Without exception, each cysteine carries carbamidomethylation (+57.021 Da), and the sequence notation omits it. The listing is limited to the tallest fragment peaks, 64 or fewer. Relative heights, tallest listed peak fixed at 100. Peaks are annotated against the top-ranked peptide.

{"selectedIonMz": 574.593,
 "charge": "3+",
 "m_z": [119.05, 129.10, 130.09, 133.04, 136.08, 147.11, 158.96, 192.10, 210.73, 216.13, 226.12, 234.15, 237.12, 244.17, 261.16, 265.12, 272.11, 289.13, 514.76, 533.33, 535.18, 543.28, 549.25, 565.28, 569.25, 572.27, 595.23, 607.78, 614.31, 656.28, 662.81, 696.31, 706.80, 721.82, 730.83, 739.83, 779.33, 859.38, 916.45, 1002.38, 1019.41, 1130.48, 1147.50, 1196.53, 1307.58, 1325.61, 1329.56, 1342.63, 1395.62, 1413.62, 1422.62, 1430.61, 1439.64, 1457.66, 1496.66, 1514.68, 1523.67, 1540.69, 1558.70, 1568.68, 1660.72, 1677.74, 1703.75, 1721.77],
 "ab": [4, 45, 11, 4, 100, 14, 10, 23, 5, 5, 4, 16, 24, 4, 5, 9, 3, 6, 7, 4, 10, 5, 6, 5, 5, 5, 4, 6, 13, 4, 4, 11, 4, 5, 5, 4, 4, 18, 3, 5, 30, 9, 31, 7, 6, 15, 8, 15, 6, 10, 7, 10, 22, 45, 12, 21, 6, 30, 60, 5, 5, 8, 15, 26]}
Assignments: 147.11 (y1 +K) | 234.15 (y2 +S) | 533.33 (y5 +VTV) | 572.27 (y11^2) | 607.78 (y12^2 +A) | 1342.63 (y13 +Q) | 1457.66 (y14 +D) | 1558.70 (y15 +T) | 265.12 (b2 +YT) | 595.23 (b11^2) | 129.10 (y1-H2O) | 130.09 (y1-NH3) | 216.13 (y2-H2O) | 1325.61 (y13-NH3) | 662.81 (y13-H2O^2) | 1439.64 (y14-H2O) | 1540.69 (y15-H2O) | 779.33 (b15-H2O^2) | 237.12 (a2) | 1721.77 (precursor) | 136.08 (immonium Y)
Peptide matches:
- YTDQADASGNKVTVSK with a calcium ion in place of two protons (+37.947 Da); the site is not settled (prob. 90%)
Protein's organism: Nitrososphaera viennensis | Observed mass: 1720.757 Da

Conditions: The biological material was derived from Nitrososphaera viennensis EN76. The sample: strain: EN76; material: membrane fraction; medium: freshwater medium with ammonium chloride and pyruvate; setting: continuous bioreactor culture; extract: n-dodecyl-beta-D-maltoside solubilised membrane proteins, gel bands. Protein cleavage by trypsin. Source instrument: Q Exactive HF. Where isotope peaks gave a fragment's charge, it was converted to its singly charged m/z.